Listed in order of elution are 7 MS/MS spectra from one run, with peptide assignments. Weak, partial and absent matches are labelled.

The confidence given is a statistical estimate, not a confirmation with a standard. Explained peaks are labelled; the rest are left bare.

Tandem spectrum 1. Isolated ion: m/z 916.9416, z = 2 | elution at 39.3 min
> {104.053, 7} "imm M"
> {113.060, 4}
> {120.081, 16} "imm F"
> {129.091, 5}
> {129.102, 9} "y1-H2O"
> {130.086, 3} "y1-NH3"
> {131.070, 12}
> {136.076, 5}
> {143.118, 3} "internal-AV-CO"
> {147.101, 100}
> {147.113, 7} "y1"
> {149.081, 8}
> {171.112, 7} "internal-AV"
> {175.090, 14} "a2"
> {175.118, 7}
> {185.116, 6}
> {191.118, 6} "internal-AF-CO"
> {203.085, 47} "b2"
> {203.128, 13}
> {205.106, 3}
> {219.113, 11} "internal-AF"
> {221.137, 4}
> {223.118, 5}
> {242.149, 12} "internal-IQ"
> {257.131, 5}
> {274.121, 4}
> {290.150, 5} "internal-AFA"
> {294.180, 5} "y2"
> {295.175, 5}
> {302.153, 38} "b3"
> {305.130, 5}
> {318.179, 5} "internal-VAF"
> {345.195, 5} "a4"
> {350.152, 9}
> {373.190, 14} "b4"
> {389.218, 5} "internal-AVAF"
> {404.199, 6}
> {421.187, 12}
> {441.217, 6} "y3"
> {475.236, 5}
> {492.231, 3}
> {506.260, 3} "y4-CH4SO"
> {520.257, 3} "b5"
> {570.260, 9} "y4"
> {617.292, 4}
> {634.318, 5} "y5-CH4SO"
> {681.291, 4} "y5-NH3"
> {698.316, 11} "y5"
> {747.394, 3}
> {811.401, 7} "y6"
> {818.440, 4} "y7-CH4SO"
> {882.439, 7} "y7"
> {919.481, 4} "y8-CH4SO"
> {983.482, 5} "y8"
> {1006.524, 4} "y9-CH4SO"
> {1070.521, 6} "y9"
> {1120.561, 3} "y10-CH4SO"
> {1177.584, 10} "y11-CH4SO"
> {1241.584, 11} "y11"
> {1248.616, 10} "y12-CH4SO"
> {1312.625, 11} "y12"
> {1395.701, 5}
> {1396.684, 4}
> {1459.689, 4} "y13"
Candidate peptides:
* MAVAFAGNSTAIQEM[Oxidation]FK as its M+1 isotope [0.99]

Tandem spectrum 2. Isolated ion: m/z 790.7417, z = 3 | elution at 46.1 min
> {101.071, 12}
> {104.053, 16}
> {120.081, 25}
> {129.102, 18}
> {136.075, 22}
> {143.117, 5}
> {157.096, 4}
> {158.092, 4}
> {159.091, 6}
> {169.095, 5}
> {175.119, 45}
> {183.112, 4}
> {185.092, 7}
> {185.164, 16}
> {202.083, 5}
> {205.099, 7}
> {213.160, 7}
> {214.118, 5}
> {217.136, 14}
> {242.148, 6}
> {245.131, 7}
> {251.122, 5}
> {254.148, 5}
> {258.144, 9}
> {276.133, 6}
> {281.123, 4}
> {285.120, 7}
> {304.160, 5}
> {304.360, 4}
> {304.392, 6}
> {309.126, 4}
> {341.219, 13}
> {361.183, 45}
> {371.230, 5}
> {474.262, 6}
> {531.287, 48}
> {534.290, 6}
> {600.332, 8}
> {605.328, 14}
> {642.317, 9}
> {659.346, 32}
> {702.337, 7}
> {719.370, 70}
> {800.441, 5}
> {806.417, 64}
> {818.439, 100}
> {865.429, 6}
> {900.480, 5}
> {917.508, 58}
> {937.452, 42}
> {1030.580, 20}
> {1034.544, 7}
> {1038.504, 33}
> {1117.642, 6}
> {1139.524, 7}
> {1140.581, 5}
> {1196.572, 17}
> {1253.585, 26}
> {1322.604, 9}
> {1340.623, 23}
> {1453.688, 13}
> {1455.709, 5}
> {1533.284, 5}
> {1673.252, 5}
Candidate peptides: unassigned

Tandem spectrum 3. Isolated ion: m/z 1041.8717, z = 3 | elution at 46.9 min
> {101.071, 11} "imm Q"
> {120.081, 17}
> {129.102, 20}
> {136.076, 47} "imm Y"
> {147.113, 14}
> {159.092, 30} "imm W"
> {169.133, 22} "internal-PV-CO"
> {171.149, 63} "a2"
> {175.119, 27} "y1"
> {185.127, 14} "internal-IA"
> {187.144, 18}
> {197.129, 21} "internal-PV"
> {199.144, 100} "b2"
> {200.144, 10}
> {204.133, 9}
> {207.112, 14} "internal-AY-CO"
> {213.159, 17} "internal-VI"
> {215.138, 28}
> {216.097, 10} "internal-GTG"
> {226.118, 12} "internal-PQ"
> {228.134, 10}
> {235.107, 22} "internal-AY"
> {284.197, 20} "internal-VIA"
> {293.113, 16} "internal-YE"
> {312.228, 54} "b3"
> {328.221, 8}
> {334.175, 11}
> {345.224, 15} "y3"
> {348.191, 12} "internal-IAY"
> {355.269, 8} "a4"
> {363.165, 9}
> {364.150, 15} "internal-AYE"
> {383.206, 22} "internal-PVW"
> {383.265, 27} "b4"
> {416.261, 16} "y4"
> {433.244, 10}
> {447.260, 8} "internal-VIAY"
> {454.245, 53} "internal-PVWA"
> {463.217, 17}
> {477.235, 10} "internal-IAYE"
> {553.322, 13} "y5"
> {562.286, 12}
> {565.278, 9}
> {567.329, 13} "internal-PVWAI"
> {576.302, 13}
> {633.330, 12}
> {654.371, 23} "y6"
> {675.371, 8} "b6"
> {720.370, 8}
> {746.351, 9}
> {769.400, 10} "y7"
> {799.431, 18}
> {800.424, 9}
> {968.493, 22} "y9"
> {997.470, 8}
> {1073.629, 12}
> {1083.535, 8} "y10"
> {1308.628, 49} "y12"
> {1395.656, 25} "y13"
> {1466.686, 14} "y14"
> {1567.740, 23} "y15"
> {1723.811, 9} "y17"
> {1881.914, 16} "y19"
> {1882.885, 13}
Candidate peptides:
* VVIAYEPVWAIGTGVTASPQDAQDTHAGIR as its M+1 isotope [0.99]

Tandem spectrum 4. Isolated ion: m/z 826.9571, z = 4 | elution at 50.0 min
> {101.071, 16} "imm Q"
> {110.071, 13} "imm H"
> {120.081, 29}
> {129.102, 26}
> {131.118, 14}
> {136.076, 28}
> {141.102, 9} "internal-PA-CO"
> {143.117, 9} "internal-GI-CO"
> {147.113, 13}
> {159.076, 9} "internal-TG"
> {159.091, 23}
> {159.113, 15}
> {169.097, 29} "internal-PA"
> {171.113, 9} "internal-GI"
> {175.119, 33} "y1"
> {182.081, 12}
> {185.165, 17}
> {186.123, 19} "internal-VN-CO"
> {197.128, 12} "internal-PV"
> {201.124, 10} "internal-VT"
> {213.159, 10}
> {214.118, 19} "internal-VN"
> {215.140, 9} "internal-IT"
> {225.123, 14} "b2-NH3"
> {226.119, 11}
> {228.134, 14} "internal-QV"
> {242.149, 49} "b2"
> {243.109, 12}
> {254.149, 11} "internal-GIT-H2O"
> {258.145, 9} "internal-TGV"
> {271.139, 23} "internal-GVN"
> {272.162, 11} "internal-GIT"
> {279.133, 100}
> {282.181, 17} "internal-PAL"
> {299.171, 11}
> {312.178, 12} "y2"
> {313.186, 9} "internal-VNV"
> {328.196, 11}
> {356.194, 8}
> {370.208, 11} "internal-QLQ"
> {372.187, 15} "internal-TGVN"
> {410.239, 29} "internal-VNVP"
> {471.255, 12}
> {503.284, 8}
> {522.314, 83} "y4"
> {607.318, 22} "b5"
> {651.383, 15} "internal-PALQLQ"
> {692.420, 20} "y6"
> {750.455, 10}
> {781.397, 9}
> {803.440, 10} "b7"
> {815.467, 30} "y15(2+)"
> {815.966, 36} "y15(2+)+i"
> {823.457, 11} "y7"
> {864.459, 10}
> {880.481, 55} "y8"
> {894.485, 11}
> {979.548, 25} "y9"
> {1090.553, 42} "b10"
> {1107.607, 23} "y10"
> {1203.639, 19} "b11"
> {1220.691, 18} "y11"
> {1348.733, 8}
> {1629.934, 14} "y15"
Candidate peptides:
* LQVEHPVTEGITGVNVPALQLQVGMGIPLHR as its M+2 isotope [0.90]
* LQVEHPVTEGITGVN[Deamidated]VPALQLQVGMGIPLHR as its M+1 isotope [0.10]
The 1 Da shift has two readings: isotope or deamidation.

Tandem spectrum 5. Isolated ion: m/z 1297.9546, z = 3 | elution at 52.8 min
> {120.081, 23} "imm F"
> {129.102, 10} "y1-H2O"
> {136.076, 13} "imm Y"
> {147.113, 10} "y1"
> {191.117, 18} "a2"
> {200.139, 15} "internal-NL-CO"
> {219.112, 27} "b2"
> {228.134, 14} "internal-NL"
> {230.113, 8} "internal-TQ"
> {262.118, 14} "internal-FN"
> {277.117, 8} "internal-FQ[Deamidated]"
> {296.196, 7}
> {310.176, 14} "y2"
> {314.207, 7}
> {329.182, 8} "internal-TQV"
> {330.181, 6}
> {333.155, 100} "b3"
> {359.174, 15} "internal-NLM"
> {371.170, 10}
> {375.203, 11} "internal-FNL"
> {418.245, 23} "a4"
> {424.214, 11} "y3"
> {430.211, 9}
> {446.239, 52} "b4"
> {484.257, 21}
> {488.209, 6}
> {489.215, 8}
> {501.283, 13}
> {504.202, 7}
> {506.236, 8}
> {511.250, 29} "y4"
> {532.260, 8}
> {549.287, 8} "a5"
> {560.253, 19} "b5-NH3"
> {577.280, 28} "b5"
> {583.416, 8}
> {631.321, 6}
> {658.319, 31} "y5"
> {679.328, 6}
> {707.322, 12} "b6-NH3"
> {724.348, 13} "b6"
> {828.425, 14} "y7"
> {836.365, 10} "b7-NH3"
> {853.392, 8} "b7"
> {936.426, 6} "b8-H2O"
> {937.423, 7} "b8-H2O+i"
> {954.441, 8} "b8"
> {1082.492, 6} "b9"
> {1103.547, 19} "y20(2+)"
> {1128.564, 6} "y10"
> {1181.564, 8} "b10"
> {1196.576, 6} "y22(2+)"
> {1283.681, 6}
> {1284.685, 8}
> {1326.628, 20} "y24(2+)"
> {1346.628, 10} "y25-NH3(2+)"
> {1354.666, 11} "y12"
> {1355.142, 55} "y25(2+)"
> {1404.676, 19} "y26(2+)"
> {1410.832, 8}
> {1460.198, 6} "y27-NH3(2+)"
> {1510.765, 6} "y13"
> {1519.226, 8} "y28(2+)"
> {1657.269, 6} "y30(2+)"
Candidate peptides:
* AFNLMFQ[Deamidated]TQVGPYADSGSTSYLRPETAQGIFSNYK as its M+2 isotope [0.90]

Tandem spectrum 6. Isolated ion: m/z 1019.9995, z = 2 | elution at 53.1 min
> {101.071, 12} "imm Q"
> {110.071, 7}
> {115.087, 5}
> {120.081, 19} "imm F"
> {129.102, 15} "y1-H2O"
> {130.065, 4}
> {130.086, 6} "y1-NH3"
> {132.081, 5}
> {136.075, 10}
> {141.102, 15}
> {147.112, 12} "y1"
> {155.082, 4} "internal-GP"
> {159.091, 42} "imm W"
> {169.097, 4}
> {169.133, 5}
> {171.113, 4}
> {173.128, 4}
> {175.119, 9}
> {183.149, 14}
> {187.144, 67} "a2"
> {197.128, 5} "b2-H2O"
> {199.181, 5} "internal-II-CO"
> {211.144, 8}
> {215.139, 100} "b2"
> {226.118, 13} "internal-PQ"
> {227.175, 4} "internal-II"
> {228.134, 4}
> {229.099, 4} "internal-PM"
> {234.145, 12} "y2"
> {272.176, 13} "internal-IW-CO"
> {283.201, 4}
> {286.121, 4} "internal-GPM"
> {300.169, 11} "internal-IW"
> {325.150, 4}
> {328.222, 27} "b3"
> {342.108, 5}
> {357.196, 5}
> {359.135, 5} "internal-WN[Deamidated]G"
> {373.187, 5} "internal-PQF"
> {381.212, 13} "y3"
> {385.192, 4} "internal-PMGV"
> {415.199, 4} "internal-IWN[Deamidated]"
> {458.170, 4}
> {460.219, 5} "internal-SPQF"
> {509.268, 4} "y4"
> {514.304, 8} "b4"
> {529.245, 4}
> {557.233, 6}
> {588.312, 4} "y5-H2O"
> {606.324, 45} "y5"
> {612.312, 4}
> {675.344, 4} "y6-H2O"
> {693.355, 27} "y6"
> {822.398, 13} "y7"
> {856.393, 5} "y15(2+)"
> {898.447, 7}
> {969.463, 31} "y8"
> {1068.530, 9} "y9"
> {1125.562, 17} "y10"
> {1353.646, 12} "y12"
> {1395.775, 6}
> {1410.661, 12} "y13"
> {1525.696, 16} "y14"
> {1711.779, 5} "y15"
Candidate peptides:
* TIIWN[Deamidated]GPMGVFESPQFSK [0.90]

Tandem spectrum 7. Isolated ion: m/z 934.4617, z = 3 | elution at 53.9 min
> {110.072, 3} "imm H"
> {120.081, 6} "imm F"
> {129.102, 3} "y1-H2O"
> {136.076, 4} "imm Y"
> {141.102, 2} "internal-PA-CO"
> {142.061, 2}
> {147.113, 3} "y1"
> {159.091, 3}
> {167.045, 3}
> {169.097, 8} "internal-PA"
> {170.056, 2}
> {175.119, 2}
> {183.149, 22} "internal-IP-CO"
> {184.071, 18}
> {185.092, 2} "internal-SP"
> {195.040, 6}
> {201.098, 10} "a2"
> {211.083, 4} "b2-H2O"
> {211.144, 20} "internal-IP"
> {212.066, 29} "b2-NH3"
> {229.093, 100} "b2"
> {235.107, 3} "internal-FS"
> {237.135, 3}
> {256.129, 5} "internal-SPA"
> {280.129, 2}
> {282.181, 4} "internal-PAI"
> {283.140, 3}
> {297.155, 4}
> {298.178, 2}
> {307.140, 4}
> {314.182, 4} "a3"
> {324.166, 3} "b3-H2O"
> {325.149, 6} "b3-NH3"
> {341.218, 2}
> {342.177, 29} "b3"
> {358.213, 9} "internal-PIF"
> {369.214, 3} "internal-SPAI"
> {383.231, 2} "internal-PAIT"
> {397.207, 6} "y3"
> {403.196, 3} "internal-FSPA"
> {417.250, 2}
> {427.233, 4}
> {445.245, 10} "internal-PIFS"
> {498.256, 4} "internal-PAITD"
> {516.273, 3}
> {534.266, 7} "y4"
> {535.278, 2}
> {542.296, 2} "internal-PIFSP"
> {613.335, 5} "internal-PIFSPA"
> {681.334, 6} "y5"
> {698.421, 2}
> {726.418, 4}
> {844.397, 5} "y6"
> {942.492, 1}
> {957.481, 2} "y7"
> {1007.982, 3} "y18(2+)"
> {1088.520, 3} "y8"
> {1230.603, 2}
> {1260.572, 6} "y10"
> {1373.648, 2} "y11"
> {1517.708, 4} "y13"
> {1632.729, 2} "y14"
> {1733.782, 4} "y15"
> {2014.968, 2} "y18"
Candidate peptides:
* NNIPIFSPAITDGSIGDMLYFHSYK as its M+1 isotope [0.99]

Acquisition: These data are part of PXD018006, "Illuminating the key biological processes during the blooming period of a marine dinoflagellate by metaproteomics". Organism of origin: Prorocentrum donghaiense. Recorded for this sample: material: cells (field phytoplankton); setting: coastal sea, dinoflagellate bloom area; extract: tryptic peptides, high-pH reversed-phase fraction. Cleaved with trypsin. The measurements used Q Exactive HF as the mass spectrometer and HCD for fragmentation.